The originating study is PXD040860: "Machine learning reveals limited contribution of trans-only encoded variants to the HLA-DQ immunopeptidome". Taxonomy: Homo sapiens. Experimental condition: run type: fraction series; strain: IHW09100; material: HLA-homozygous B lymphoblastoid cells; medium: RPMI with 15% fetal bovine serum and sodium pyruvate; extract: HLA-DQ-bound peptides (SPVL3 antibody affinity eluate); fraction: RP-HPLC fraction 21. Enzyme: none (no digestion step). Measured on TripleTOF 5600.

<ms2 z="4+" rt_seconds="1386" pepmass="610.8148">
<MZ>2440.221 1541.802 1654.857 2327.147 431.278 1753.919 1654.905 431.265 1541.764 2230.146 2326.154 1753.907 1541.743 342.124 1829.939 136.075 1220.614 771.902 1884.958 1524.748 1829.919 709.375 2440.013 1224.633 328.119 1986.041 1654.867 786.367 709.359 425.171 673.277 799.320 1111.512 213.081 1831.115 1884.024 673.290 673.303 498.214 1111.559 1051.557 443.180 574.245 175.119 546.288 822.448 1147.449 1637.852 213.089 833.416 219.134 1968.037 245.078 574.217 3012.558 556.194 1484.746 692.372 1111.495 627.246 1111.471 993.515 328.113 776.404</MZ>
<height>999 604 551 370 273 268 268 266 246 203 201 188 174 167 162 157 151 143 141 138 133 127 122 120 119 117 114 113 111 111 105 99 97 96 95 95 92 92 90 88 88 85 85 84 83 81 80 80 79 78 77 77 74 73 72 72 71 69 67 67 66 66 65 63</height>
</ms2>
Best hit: IPDETMVIGNYRTQLYDKQR (confidence 99%)
Calculated mass: 2439.2216 Da; Error: +3.5 ppm; Intensity explained: 47%; Bond coverage: 14 of 19; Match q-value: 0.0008; Source protein: Transmembrane emp24 domain-containing protein 9 (TMED9, Q9BVK6); Position in protein: 54-73; Species: Homo sapiens; Neutral mass: 2439.230 Da
Ions assigned:
y1 175.119
y3 431.278
y4 546.288
y5 709.359
y6 822.448
y8 1051.557
y11 1484.746
y12 1541.764
y13 1654.867
y14 1753.919
y15 1884.958
y16 1986.041
y16 2+ 993.515
y18 2230.146
y19 2327.147
y19 3+ 776.404
b7 786.367
y12-NH3 1524.748
y13-NH3 1637.852
y16-H2O 1968.037
precursor 2+ 1220.614
precursor 2440.221
int PDE 342.124
int PDET 443.180
int PDETM 574.217
int PDETMV 673.290
imm Y 136.075